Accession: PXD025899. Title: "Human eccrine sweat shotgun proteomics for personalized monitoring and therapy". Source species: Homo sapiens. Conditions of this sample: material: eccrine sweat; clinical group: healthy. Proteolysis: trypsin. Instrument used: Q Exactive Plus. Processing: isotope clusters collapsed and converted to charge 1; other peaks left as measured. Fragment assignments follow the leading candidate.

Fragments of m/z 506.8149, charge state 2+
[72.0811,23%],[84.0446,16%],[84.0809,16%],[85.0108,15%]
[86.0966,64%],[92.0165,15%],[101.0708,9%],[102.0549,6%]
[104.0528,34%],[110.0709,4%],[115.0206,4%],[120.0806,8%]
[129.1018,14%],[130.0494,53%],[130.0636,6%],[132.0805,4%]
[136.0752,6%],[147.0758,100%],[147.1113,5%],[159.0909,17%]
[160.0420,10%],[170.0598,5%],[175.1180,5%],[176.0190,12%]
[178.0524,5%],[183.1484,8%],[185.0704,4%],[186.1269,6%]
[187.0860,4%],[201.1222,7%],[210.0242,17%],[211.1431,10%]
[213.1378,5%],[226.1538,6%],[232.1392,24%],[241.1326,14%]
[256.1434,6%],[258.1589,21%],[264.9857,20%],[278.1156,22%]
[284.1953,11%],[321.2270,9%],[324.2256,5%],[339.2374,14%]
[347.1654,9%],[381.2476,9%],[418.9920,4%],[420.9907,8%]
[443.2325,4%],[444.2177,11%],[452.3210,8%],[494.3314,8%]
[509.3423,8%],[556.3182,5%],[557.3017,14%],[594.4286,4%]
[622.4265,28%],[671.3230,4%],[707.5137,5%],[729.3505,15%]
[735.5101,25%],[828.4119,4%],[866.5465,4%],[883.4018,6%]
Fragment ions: 147.08 -> y1 +Q, 278.12 -> y2 +M, 226.15 -> b2 +KP, 339.24 -> b3 +I, 452.32 -> b4 +I, 509.34 -> b5 +G, 622.43 -> b6 +I, 735.51 -> b7 +L, 866.55 -> b8 +M, 130.05 -> y1-NH3, 321.23 -> b3-H2O, 594.43 -> a6, 707.51 -> a7, 183.15 -> internal PI-CO, 211.14 -> internal PI, 284.20 -> internal IIG, 324.23 -> internal PII, 381.25 -> internal PIIG, 494.33 -> internal PIIGI, 84.04 -> immonium Q-NH3, 84.08 -> immonium K-NH3, 86.10 -> immonium L/I, 101.07 -> immonium Q, 104.05 -> immonium M
Hits: {"KPIIGILMQ": 0.99}
Modifications: none
Monoisotopic mass: 1011.6151 Da
Matched intensity: 56%
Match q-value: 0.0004
Protein match: Gamma-glutamyl hydrolase (GGH, Q92820)
Location: 33-41
Specificity: one end was not made by the enzyme